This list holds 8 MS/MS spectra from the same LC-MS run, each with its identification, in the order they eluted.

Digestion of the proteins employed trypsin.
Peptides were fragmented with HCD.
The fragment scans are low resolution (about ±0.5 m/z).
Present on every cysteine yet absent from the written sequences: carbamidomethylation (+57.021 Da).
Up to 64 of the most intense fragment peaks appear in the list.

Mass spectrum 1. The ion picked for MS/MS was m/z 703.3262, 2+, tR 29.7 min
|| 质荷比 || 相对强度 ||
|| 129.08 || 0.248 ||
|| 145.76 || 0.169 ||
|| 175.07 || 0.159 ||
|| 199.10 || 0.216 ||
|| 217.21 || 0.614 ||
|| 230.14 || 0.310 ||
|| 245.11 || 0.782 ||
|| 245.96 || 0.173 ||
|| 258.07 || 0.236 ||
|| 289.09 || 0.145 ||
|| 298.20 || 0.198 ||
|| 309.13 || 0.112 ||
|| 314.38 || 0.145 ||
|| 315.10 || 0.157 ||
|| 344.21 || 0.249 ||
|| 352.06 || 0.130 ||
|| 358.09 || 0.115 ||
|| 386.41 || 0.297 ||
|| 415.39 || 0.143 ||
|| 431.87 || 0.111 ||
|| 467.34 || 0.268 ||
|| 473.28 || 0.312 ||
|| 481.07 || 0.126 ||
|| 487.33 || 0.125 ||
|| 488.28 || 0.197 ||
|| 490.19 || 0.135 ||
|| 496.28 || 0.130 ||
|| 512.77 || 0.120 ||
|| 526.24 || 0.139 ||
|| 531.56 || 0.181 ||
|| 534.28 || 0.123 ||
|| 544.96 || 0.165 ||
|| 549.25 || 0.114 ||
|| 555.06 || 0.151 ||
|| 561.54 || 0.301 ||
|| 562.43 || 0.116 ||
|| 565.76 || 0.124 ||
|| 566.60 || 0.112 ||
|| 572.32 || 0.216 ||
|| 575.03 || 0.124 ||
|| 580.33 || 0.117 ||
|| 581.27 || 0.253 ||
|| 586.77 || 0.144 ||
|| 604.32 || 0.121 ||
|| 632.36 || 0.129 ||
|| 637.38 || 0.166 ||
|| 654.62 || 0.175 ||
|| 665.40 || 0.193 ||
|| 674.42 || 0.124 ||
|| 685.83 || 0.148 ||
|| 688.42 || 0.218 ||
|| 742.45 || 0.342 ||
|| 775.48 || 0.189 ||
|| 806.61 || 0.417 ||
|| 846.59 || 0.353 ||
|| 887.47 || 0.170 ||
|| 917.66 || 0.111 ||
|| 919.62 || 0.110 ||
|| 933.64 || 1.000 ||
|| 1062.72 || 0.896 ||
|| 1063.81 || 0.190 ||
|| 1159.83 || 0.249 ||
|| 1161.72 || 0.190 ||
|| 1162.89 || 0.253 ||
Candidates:
1) DEVESGDIEKER, very high, 99%
Precursor error: +0.7 ppm
Fragment assignments:
933.64: y8
1062.72: y9
245.11: b2
217.21: a2
846.59: y7
473.28: b4
561.54: y4
467.34: y8^2
344.21: b3
1161.72: y10
1063.81: y9 M+1
175.07: y1
674.42: y5
562.43: y4 M+1

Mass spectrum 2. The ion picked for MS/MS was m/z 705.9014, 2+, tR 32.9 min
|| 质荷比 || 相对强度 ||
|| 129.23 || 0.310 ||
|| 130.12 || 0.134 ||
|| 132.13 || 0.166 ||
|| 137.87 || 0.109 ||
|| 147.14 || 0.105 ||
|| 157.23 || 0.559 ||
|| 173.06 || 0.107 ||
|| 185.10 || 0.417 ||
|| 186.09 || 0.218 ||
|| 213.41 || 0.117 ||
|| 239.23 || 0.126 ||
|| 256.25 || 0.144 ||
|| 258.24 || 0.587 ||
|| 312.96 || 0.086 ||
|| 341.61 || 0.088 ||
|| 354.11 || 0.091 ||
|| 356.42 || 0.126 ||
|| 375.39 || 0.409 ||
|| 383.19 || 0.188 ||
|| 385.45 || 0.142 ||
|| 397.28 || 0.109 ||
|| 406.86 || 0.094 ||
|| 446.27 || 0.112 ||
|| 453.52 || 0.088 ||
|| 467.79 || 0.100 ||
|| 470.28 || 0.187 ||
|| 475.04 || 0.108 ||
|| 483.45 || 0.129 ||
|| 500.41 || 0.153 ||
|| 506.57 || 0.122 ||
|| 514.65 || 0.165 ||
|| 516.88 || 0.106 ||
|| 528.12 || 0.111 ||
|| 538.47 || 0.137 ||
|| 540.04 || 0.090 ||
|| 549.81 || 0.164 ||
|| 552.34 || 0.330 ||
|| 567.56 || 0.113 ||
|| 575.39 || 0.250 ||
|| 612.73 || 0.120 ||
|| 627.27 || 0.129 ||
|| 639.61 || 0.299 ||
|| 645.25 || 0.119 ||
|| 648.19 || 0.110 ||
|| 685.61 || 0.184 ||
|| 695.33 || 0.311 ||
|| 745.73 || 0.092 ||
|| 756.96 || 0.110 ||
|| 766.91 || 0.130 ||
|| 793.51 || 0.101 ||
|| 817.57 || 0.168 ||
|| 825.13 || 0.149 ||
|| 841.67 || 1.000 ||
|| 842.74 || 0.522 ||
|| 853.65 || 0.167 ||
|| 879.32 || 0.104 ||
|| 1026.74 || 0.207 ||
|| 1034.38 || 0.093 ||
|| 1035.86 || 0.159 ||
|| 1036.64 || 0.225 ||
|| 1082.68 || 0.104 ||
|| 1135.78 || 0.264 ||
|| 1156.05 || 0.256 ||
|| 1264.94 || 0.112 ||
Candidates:
1) ALAEGKPQQIVEK, very high, 99%
Precursor error: +0.3 ppm
Fragment assignments:
841.67: y7
258.24: y2-H2O
157.23: a2
842.74: y7 M+1
185.10: b2
375.39: y3
552.34: b6-H2O
129.23: y1-H2O
1135.78: b11
1036.64: b10
1026.74: y9
256.25: b3
385.45: b4
1264.94: b12
147.14: y1

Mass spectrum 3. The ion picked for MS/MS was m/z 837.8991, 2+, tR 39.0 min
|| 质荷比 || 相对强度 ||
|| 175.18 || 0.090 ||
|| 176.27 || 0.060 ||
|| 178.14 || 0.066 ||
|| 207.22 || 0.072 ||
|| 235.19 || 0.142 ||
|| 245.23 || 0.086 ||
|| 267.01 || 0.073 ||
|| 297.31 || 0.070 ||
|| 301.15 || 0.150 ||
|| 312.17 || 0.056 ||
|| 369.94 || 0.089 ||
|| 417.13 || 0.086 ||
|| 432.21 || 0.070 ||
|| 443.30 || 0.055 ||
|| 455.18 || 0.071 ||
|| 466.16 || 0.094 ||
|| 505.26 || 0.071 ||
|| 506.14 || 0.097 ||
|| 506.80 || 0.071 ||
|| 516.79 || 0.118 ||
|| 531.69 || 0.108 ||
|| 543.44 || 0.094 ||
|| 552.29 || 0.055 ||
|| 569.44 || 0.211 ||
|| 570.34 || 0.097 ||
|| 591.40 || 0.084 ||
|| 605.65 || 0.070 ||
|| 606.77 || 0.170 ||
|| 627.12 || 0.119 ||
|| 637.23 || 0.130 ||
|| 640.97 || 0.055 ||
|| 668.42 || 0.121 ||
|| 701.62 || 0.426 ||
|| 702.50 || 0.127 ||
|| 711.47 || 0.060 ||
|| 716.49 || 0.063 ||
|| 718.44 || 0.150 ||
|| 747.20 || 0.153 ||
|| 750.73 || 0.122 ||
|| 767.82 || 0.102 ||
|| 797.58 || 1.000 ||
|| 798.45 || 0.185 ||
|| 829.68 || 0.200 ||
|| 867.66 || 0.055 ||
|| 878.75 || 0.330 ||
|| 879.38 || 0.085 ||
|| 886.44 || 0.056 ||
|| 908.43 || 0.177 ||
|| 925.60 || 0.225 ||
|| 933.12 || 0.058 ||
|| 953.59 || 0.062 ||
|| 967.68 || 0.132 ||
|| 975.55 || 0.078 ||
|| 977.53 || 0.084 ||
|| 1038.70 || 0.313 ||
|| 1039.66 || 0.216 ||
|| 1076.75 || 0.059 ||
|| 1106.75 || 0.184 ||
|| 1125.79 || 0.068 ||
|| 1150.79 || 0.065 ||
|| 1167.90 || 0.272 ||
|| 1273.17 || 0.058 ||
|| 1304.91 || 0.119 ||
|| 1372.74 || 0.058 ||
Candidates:
1) SGEPHELQPMPPAER, very high, 99%
Precursor error: +0.3 ppm
Fragment assignments:
797.58: y7
701.62: y12^2
878.75: b8
1038.70: y9
1167.90: y10
925.60: y8
1039.66: y9 M+1
569.44: y5
798.45: y7 M+1
1106.75: b10
637.23: b6
750.73: b7
1304.91: y11
570.34: y5 M+1
175.18: y1
975.55: b9
1150.79: y10-NH3

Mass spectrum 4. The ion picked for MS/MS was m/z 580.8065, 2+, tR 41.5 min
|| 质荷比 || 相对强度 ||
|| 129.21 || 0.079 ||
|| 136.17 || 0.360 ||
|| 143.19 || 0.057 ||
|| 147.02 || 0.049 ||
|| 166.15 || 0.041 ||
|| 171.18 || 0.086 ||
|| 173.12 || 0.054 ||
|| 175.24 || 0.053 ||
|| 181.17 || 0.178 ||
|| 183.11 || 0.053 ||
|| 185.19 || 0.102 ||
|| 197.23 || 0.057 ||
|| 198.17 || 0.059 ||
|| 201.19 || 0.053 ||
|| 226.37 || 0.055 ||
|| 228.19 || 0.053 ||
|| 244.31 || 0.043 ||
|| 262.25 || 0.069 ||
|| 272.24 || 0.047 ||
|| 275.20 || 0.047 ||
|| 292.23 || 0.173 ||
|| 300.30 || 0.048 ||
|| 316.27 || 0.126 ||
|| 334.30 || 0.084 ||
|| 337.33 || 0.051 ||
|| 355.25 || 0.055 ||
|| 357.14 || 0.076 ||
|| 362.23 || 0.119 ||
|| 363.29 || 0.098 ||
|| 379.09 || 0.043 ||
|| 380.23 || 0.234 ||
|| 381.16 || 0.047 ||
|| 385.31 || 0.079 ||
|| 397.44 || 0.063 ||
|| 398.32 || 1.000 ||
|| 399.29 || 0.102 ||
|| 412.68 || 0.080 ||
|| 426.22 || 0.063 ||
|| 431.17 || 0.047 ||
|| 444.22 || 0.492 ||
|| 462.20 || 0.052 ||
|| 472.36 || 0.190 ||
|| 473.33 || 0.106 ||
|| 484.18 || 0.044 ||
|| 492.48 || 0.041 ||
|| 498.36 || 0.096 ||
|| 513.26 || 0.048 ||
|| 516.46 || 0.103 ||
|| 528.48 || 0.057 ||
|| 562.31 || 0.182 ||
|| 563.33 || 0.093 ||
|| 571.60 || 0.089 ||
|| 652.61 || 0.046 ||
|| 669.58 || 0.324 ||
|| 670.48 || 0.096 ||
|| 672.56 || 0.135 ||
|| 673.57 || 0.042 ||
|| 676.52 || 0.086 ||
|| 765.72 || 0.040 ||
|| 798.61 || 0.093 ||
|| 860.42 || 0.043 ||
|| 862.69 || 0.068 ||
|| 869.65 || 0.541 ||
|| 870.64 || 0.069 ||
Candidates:
1) YQAEPQIVGR, very high, 99%
Precursor error: -0.1 ppm
Fragment assignments:
869.65: y8
444.22: y4
669.58: y6
292.23: b2
363.29: b3
670.48: y6 M+1
798.61: y7
870.64: y8 M+1
175.24: y1
275.20: b2-NH3

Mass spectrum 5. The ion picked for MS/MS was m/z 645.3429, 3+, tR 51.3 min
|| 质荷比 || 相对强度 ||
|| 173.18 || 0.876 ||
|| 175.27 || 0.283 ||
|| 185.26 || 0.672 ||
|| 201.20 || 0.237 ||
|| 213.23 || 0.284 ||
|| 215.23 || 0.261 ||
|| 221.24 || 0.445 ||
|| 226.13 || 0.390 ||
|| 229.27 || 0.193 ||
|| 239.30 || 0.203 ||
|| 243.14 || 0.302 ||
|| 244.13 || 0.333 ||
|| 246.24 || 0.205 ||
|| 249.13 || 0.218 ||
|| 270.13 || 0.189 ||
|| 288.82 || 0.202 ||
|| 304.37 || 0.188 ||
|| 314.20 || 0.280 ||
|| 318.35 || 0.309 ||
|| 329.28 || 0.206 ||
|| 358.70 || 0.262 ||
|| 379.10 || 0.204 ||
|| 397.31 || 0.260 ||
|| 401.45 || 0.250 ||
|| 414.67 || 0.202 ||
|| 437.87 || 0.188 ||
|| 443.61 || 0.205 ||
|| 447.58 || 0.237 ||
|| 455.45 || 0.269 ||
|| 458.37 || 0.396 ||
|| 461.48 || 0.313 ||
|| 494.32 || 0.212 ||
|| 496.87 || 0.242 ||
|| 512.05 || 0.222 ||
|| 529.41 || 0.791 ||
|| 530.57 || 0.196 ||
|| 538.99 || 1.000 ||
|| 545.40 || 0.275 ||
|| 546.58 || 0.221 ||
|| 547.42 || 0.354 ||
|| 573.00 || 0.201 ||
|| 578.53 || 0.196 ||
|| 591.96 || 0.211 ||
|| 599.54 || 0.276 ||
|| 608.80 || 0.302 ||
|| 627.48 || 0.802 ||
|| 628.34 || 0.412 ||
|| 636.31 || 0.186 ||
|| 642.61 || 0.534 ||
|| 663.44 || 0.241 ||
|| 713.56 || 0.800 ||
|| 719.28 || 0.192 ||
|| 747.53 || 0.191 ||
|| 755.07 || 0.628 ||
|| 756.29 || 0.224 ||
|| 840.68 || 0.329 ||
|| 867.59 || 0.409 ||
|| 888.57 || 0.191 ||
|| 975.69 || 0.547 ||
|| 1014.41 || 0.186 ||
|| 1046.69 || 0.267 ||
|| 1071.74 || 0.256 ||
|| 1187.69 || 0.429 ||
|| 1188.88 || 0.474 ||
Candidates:
1) SLPKPSHPDYVALAPADR, very high, 99%
Precursor error: +0.6 ppm
Fragment assignments:
173.18: a2
713.56: y7
529.41: y5
755.07: y14^2
975.69: y9
642.61: y6
1187.69: y11
867.59: y16^2
458.37: y4
175.27: y1
201.20: b2
530.57: y5 M+1
747.53: b7

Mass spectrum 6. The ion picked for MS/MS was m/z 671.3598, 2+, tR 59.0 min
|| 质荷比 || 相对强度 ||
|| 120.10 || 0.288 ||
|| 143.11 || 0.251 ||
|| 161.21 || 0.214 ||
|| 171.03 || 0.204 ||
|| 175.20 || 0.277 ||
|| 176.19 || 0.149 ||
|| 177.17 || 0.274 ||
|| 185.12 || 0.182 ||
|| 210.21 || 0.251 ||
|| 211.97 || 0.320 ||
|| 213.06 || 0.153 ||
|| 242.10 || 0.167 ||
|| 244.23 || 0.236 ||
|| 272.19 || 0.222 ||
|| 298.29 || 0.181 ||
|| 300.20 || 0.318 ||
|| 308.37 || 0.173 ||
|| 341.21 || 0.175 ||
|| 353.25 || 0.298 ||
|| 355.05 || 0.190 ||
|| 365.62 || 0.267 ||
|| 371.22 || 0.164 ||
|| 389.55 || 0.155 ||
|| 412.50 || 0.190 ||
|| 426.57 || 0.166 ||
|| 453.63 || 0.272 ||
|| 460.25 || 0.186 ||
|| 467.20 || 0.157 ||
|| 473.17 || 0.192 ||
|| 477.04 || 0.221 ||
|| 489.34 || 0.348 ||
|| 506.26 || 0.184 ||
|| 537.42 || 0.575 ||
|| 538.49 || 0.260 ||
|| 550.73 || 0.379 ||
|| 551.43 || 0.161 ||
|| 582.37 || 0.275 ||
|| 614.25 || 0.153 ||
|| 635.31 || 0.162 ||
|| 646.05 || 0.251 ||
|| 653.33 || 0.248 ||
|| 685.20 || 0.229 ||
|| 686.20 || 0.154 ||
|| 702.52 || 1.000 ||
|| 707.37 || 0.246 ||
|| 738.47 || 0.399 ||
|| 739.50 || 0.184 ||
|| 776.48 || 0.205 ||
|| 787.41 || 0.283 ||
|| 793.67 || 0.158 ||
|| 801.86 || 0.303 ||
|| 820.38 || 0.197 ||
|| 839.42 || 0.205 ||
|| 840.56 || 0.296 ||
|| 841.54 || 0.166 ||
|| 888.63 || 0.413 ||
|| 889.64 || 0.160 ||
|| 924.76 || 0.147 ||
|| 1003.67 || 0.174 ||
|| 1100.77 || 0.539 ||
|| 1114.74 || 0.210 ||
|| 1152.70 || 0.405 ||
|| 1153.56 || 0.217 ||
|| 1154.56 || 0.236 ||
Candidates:
1) AGLPDSVGGVTVNR, very high, 99%
Precursor error: +0.2 ppm
Fragment assignments:
702.52: y7
1100.77: y11
888.63: y9
550.73: y11^2
489.34: y4
175.20: y1
1003.67: y10
889.64: y9 M+1

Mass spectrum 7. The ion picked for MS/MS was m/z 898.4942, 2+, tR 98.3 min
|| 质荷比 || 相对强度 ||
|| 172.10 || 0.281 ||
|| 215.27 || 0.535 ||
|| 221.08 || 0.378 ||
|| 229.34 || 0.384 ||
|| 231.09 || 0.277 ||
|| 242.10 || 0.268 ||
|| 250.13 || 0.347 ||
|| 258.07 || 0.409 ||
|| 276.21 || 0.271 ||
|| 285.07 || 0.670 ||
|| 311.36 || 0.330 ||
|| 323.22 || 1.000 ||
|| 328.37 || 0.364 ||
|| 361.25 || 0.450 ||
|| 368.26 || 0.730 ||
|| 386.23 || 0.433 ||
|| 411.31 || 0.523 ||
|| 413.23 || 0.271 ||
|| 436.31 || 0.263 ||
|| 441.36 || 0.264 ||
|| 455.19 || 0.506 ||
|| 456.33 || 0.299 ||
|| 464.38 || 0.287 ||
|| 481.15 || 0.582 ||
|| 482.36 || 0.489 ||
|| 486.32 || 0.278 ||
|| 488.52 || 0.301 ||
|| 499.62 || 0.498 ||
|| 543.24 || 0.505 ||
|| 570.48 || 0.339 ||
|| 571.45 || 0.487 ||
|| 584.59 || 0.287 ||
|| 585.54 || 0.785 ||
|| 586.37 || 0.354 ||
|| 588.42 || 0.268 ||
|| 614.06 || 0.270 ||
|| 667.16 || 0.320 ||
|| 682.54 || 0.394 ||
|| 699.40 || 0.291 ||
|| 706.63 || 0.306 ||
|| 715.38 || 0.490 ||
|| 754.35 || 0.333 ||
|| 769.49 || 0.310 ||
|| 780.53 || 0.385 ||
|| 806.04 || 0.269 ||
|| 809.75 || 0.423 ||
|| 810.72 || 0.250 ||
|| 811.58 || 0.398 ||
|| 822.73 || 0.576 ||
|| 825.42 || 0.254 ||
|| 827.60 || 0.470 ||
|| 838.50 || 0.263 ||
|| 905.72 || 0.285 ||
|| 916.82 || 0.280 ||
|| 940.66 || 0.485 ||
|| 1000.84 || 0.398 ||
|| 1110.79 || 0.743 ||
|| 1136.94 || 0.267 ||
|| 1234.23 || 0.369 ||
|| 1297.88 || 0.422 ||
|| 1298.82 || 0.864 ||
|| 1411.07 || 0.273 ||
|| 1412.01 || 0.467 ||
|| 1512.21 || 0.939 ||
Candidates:
1) NGLTIDEIIQNPVIEK, very high, 99%
Precursor error: +0.6 ppm
Fragment assignments:
1512.21: y13
585.54: y5
368.26: b4-H2O
285.07: b3
499.62: b5
940.66: y8
827.60: y7
386.23: b4
1297.88: y11
586.37: y5 M+1
488.52: y4
699.40: y6
172.10: b2
1411.07: y12
276.21: y2
838.50: b8-H2O

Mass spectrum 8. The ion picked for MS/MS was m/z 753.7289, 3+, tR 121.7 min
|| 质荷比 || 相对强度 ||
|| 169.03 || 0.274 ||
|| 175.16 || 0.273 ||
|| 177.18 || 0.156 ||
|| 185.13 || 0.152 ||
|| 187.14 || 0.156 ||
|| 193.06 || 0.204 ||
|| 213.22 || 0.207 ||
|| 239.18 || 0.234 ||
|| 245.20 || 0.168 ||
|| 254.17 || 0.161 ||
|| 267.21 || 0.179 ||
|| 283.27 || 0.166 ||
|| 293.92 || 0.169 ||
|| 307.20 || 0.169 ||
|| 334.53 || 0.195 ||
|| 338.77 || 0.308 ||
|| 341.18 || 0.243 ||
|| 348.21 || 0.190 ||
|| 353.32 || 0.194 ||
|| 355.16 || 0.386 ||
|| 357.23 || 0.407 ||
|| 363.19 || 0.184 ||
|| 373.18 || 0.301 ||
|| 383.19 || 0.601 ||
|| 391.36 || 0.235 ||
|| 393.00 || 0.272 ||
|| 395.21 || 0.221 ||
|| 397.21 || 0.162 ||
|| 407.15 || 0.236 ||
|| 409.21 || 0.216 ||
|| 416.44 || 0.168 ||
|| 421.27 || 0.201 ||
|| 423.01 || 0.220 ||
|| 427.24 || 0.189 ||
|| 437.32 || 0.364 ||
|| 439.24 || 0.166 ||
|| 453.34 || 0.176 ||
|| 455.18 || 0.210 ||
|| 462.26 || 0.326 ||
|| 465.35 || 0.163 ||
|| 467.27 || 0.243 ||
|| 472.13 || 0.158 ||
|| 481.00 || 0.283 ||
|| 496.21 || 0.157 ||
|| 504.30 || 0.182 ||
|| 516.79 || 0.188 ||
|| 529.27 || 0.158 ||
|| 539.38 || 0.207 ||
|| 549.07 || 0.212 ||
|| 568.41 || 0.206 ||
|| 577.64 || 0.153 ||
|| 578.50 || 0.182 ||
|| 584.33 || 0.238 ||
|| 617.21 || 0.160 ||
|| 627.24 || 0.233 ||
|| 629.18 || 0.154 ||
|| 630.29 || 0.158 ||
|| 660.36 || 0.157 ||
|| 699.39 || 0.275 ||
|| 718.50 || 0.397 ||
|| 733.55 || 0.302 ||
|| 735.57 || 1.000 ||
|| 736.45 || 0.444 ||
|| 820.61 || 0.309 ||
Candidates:
1) DVSAVDLGVTAAGAVLSGVSDEVK, high, 90%
Precursor error: +0.3 ppm
Fragment assignments:
820.61: y8
338.77: y6^2
733.55: y7
373.18: b4